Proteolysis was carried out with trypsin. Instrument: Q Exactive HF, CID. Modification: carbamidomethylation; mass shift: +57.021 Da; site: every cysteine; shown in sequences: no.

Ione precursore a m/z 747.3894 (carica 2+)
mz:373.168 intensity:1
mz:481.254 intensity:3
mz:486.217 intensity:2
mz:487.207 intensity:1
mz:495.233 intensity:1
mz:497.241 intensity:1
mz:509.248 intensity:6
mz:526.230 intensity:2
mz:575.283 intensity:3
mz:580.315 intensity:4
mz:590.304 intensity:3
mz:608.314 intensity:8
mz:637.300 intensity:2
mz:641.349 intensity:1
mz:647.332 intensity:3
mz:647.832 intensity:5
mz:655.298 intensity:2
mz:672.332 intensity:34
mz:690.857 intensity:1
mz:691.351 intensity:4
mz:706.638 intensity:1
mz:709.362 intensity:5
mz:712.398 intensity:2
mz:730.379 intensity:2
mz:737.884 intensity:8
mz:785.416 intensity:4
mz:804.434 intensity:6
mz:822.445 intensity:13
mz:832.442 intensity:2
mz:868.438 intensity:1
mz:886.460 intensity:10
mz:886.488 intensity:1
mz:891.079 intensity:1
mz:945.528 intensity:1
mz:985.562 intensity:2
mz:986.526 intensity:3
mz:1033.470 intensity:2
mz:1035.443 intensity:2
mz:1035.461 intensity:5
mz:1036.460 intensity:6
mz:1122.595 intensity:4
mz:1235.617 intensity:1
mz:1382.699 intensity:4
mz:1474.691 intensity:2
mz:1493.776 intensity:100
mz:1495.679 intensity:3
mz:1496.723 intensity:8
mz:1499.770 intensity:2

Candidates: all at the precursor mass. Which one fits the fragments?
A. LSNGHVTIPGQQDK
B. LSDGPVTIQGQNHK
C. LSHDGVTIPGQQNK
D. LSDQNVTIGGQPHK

The peptide is LSNGHVTIPGQQDK (A).

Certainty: 99%
Fragment matches: 1493.776 = precursor+; 672.332 = y6+; 822.445 = b8+; 886.460 = y8+; 608.314 = b6+; 804.434 = b8-H2O+; 509.248 = b5+; 709.362 = b7+; 691.351 = b7-H2O+; 1122.595 = y10+; 785.416 = y7+; 590.304 = y11++; 647.332 = y12++; 481.254 = a5+; 575.283 = y5+; 655.298 = y6-NH3+; 526.230 = int. PGQQD; 690.857 = y13++; 868.438 = y8-H2O+; 373.168 = y3-NH3+